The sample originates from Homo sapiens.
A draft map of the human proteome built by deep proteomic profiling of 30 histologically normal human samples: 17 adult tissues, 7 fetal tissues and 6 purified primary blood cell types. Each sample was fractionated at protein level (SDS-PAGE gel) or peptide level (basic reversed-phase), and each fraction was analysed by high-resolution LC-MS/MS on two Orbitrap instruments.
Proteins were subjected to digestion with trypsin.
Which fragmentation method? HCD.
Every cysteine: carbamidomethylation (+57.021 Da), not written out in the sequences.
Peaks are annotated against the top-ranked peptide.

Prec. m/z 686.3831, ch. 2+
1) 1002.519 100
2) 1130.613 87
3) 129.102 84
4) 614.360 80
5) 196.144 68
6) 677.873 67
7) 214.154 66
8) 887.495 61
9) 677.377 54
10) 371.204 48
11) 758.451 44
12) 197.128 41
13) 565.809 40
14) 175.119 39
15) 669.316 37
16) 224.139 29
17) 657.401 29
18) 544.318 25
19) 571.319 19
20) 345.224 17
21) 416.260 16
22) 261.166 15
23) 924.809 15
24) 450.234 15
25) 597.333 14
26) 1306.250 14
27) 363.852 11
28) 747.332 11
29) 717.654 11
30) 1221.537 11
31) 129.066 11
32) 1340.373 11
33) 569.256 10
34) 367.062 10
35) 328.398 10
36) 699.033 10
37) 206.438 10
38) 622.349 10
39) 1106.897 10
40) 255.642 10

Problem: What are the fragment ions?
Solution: 175.119 y1 | 214.154 a2 | 224.139 b2-H2O | 345.224 y3 | 416.260 y4 | 544.318 y5 | 565.809 y10++ | 622.349 y11++ | 657.401 y6 | 677.377 p-H2O++ | 677.873 p-NH3++ | 758.451 y7 | 887.495 y8 | 1002.519 y9 | 1130.613 y10

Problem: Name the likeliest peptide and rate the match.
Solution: QIKDETLQAAVR
How sure: 99%